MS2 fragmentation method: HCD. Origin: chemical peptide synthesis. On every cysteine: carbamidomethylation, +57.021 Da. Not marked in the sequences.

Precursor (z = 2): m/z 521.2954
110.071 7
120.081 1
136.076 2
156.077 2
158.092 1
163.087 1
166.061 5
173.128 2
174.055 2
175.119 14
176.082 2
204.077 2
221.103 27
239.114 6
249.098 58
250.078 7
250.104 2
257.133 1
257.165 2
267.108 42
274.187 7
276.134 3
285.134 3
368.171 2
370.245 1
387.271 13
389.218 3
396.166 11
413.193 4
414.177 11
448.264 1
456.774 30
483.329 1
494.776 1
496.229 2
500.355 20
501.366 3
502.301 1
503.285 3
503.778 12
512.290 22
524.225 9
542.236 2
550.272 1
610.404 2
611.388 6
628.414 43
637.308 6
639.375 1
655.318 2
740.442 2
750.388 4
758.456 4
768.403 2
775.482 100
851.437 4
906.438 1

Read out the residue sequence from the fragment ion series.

The precursor ion (m/z 521.2954, charge 2+) has a neutral mass of 1040.576 Da.

y series, read from the C-terminus, starting from water plus a proton (19.018):
y1 175.119: +156.101 = R
y2 274.187: +99.068 = V
y3 387.271: +113.084 = L/I
y4 500.355: +113.084 = L/I
y5 628.414: +128.059 = Q
y6 775.482: +147.068 = F
End of the y ladder to MH+: 266.10 = a gap that fits E + H (order open)

Starting from a proton (1.007), the b series reads from the N-terminus:
b2 267.108: +266.101 = a gap that fits E + H (order open)
b3 414.177: +147.069 = F
b4 542.236: +128.059 = Q
b5 655.318: +113.082 = L/I
b6 768.403: +113.085 = L/I
Gap from the last b ion to MH+ - H2O: 255.17 = a gap that fits R + V (order open)

From these steps alone: [266.101]FQLLVR. L stands for leucine or isoleucine, which have the same mass.

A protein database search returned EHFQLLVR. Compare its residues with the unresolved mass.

- EH: calculated 266.102, observed 266.101
Total: 1040.577 Da calculated, 1040.576 Da from the precursor.

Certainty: 99%
Peak annotations: y6 775.482, b2-H2O 249.098, y5 628.414, b2 267.108, y7^2 456.774, parent-H2O^2 512.290, y4 500.355, y1 175.119, y3 387.271, b3 414.177, b3-H2O 396.166, b4-H2O 524.225, imm(H) 110.071, y2 274.187, b5-H2O 637.308, y5-NH3 611.388, a2 239.114, y6-NH3 758.456, b6-H2O 750.388, internal HFQ 413.193, internal FQL 389.218, internal FQ 276.134, internal HF 285.134, b4 542.236, b5 655.318, b6 768.403, internal FQLL 502.301, y3-NH3 370.245, y7-NH3^2 448.264, imm(F) 120.081, y1-NH3 158.092, y4-NH3 483.329